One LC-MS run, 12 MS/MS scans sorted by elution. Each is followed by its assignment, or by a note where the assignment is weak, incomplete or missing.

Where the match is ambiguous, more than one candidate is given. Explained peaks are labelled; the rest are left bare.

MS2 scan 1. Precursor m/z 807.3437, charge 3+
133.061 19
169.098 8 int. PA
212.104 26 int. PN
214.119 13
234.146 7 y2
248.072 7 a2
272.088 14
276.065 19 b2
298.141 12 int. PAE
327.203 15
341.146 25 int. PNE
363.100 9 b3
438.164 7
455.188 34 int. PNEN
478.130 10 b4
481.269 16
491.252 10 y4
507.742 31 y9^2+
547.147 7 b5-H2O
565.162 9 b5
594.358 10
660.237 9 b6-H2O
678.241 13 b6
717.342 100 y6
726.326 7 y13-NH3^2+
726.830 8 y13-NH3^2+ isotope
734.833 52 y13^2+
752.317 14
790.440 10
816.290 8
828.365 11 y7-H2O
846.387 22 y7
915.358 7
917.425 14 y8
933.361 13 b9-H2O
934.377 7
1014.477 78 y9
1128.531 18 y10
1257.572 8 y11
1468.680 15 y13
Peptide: DC[Carbamidomethyl]SDSLSSVPNENPAEPEEQSK picked at isotope +1 (confidence 99%)
Taxon: Gallus gallus

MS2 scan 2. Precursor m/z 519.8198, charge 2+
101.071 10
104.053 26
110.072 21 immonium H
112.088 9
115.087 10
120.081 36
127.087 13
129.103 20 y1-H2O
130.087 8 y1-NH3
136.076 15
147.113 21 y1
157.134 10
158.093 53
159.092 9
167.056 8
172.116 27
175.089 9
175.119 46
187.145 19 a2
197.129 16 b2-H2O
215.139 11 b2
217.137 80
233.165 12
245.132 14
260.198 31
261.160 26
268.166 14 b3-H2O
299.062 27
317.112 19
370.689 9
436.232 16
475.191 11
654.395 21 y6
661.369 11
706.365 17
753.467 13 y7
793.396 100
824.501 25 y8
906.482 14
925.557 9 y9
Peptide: LTAVGLHVTK (confidence 98%)
Taxon: Gallus gallus

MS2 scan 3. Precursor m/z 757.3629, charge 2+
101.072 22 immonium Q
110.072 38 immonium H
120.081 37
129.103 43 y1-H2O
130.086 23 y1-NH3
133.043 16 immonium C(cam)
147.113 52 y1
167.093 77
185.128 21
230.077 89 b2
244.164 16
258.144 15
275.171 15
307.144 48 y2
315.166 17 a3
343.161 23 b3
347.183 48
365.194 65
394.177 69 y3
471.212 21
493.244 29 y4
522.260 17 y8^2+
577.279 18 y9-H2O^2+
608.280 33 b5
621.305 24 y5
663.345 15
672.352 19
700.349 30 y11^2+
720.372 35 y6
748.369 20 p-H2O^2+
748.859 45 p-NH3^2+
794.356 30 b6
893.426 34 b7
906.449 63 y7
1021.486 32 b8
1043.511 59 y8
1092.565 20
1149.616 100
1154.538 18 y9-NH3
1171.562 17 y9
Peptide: NN[Deamidated]IQHWVQVSC[Carbamidomethyl]K (confidence 70%); alternatively N[Deamidated]NIQHWVQVSC[Carbamidomethyl]K (confidence 30%)
The site of the modification is ambiguous.
Taxon: Gallus gallus

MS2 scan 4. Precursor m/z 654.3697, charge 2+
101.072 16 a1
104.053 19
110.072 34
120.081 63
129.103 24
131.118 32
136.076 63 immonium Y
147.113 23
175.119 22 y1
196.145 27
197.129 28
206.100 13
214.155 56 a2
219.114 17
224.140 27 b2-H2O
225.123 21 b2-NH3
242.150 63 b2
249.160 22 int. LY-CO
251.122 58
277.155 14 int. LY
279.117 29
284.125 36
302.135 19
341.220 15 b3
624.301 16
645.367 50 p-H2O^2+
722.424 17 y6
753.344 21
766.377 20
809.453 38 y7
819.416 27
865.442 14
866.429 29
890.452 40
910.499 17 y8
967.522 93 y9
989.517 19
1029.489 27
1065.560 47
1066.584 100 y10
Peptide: QLVGTSSLYLAR (confidence 99%)
Taxon: Gallus gallus

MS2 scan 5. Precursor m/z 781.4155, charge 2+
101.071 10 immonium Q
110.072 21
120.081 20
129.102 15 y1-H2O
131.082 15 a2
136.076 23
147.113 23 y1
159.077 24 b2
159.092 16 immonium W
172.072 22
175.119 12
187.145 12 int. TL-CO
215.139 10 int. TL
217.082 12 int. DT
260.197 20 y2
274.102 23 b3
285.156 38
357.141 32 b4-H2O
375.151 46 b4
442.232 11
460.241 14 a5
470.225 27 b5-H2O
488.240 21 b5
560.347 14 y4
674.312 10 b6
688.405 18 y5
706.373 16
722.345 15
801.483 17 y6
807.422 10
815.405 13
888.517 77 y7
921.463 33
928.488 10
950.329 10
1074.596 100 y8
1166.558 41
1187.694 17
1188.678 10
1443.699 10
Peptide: SADTLWSIQK[Carbamidomethyl]DLK (confidence 70%)

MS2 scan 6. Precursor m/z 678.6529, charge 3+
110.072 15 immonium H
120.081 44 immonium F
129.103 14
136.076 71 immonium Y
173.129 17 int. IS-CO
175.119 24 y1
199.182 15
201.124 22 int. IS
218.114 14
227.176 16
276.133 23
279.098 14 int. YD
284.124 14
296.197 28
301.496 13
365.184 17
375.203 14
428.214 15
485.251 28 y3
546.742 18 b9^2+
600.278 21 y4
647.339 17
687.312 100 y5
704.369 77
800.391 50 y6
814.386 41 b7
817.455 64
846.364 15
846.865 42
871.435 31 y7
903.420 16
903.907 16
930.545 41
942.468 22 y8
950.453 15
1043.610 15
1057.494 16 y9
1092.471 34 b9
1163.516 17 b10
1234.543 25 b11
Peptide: AFTH[Carbamidomethyl]TAQYDAAISDYFR (confidence 45%); alternatively [Carbamidomethyl]-AFTHTAQYDAAISDYFR (confidence 15%)
The site of the modification is ambiguous.

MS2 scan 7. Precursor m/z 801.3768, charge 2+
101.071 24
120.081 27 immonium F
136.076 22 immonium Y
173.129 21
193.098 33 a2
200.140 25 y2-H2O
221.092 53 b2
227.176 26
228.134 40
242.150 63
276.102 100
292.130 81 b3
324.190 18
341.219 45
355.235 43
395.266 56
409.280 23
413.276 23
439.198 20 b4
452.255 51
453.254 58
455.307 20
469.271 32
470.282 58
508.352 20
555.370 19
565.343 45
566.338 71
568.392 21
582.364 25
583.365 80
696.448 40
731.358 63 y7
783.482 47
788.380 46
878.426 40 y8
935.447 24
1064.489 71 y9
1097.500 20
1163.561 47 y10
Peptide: GYAFVE[Carbamidomethyl]FPTAEDAK (confidence 20%); alternatively GYAFVEFPTAE[Carbamidomethyl]DAK (confidence 10%)
The site of the modification is ambiguous.

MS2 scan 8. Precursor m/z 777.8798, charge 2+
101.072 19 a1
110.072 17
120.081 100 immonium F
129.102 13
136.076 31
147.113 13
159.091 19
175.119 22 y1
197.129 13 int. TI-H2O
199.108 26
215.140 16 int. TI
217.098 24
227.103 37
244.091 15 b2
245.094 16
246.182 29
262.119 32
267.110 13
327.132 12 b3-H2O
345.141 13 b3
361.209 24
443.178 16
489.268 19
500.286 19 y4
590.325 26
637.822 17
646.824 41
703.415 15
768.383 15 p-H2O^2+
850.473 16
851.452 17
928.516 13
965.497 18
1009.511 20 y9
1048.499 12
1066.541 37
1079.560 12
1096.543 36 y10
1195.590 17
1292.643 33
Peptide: QDTISGTGFFPLDR picked at isotope +1 (confidence 90%)
Taxon: Gallus gallus

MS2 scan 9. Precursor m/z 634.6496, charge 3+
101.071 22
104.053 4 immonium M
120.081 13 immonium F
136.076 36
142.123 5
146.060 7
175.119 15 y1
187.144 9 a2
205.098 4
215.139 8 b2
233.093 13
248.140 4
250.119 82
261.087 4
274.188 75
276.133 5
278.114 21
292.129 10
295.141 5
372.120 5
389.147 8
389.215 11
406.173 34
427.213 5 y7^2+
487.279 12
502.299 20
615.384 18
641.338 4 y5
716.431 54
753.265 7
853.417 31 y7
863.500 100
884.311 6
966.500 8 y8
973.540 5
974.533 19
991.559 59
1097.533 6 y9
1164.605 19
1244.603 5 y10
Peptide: LTSEGGLFMLPDSHELR (confidence 90%)
Taxon: Gallus gallus

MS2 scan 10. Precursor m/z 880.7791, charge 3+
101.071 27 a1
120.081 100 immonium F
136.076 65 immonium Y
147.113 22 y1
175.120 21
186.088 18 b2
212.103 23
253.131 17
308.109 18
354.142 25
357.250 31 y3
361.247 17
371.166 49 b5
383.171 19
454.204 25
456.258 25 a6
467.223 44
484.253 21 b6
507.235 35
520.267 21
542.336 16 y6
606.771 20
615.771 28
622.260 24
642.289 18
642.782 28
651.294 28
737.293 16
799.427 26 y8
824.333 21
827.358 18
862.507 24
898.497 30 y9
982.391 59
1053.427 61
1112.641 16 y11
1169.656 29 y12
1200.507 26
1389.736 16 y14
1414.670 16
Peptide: [Carbamidomethyl]-AGGAGIPAFYTSTGYGTLVQEGGAPIK (confidence 25%)

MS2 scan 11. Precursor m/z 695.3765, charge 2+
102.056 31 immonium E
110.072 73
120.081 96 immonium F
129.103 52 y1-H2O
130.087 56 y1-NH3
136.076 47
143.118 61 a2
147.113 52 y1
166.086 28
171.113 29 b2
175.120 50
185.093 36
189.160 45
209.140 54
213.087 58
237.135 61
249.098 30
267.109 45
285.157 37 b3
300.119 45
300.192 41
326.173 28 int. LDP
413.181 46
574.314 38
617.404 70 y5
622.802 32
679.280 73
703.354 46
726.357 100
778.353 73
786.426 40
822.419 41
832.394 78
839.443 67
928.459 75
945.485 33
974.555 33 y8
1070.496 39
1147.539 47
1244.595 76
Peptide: AVNMELDPIFLK (confidence 85%)
Taxon: Gallus gallus

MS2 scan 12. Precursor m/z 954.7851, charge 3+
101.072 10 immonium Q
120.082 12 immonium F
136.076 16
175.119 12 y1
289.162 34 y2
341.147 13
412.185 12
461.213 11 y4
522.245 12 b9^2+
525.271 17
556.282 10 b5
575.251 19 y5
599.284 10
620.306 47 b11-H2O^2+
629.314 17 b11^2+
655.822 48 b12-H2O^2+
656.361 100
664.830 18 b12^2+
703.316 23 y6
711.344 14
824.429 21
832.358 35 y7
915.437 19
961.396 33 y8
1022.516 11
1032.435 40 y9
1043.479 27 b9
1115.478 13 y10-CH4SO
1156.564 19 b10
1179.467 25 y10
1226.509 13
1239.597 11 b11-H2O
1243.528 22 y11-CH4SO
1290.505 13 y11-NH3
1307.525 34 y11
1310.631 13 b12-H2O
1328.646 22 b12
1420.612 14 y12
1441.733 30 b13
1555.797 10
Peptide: IASHFTEEQLTALIQM[Oxidation]AEEQNGDNR picked at isotope +1 (confidence 99%)
Taxon: Gallus gallus

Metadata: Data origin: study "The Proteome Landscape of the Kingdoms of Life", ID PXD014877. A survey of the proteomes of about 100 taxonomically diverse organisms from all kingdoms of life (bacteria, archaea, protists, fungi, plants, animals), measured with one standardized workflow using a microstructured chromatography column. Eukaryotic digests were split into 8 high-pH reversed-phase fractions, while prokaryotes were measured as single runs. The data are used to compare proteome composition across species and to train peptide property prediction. Recorded for this sample: organism: Gallus gallus; fraction: high-pH fraction 7. Cleavage enzyme: trypsin. Run on Q Exactive, fragmented with HCD.